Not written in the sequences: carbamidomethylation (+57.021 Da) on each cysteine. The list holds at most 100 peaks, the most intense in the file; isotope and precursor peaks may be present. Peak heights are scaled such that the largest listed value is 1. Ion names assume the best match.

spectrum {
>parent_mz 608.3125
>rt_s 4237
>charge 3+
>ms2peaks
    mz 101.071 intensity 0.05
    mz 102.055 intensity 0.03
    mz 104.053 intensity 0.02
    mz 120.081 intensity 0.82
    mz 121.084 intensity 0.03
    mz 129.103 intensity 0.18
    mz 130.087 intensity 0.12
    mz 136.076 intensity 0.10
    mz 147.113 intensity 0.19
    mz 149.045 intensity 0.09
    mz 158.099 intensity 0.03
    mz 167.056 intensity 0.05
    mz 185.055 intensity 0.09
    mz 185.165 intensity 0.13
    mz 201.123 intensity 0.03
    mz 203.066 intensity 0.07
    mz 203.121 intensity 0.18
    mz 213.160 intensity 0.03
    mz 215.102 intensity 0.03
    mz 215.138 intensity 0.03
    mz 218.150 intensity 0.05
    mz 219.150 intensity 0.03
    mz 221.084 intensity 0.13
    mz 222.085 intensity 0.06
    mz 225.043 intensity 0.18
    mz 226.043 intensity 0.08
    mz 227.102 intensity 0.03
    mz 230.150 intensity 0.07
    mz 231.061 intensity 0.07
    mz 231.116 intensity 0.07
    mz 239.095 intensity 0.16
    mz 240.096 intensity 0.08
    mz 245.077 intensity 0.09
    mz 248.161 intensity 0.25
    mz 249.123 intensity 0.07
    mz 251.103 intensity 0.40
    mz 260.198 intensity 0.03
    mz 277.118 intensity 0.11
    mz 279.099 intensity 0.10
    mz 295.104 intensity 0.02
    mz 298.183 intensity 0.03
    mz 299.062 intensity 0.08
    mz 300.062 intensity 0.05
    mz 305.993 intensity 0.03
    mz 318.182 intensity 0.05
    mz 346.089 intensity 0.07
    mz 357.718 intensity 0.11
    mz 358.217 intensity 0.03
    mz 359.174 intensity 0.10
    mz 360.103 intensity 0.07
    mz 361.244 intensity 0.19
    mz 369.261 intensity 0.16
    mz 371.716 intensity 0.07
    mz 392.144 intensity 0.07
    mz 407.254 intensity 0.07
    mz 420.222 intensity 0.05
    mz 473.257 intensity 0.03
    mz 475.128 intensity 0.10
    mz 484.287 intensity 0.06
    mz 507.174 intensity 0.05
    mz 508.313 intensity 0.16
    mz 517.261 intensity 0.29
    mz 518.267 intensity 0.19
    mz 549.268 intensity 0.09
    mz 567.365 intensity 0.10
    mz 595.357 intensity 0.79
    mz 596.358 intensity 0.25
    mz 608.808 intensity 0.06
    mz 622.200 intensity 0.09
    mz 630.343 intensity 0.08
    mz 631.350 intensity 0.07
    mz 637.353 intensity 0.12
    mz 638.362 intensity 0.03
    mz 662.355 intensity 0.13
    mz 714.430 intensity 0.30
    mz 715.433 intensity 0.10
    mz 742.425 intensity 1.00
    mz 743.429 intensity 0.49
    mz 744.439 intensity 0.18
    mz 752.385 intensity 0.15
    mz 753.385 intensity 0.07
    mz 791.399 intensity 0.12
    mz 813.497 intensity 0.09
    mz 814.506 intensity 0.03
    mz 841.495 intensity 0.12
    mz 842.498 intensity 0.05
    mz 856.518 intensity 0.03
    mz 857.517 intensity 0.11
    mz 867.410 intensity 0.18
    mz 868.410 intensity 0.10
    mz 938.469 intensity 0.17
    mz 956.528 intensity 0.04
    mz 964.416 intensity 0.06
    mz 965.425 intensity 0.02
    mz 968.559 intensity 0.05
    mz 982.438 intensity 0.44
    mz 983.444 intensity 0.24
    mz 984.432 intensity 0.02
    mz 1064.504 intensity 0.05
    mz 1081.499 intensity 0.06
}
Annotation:
147.113 → y1
248.161 → y2
361.244 → y3
508.313 → y4
637.353 → y5
752.385 → y6
867.410 → y7
982.438 → y8
1081.499 → y9
213.160 → b2
369.261 → b3
595.357 → b5
298.183 → b5²⁺
742.425 → b6
371.716 → b6²⁺
841.495 → b7
956.528 → b8
129.103 → y1-H2O
130.087 → y1-NH3
230.150 → y2-H2O
185.165 → a2
567.365 → a5
714.430 → a6
813.497 → a7
203.066 → int(DD-CO)
215.102 → int(VD)
215.138 → int(LT)
227.102 → int(PE)
231.061 → int(DD)
245.077 → int(DE)
249.123 → int(EF-CO)
277.118 → int(EF)
346.089 → int(DDD)
360.103 → int(DDE)
392.144 → int(DEF)
475.128 → int(DDDE)
507.174 → int(DDEF)
102.055 → imm(E)
120.081 → imm(F)
121.084 → imm(F) iso1
596.358 → b5 iso1
638.362 → y5 iso1
715.433 → a6 iso1
743.429 → b6 iso1
753.385 → y6 iso1
814.506 → a7 iso1
842.498 → b7 iso1
868.410 → y7 iso1
983.444 → y8 iso1
Candidate peptides:
#1 VLRPEFVDDDEFLTK, firm
Elemental formula: C83H127N19O27
Error: +0.4 ppm
Explained intensity: 64%
Bond coverage: 12 of 14
Measured neutral mass: 1821.916 Da
Stretches of unproven order: V1-L2, P4-E5

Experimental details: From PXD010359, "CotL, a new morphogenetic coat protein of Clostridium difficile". The sample analysed here came from Clostridioides difficile 630. The peptides come from proteins digested with trypsin. MS instrument: Q Exactive HF | fragmentation: HCD.